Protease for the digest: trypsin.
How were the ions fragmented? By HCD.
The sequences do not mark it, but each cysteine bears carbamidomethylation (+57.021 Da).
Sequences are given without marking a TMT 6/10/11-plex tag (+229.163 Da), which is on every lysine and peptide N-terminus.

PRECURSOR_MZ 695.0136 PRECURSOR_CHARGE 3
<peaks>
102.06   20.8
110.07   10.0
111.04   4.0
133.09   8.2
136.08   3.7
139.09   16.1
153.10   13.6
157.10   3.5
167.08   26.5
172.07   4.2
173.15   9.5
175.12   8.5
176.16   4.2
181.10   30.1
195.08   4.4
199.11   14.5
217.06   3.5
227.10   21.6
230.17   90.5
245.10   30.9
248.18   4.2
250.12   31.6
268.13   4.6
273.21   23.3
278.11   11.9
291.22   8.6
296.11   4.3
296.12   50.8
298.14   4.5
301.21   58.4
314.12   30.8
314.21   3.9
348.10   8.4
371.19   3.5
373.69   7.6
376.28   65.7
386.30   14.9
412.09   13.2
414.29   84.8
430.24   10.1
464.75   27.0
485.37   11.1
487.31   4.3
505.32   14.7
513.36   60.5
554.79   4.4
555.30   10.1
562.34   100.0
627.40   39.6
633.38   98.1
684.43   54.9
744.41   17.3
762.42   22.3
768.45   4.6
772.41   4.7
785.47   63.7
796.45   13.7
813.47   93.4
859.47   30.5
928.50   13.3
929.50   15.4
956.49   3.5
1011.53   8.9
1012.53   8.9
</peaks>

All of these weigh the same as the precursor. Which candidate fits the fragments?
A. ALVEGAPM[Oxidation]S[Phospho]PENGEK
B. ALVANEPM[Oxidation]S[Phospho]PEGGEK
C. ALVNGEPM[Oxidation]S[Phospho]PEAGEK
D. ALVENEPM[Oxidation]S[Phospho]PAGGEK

The answer is C. Matching b and y ions: 6 for A, 6 for B, 13 for C and 6 for D.

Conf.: very strong
Peaks accounted for: 102.06 Imm-E | 172.07 internal-NG | 199.11 internal-EP-CO | 227.10 internal-EP | 230.17 cleaved tag | 245.10 internal-PM[Oxidation] | 273.21 a1 | 298.14 internal-PEA | 301.21 b1 | 376.28 y1 | 386.30 a2 | 412.09 internal-PM[Oxidation]S[Phospho] | 414.29 b2 | 430.24 y6^2+ | 464.75 y7-H3PO4^2+ | 485.37 a3 | 487.31 y2-H2O | 505.32 y2 | 513.36 b3 | 562.34 y3 | 627.40 b4 | 633.38 y4 | 684.43 b5 | 744.41 y5-H2O | 762.42 y5 | 785.47 a6 | 796.45 b6-NH3 | 813.47 b6 | 859.47 y6 | 928.50 y7-H3PO4 | 929.50 y7-H3PO4 iso1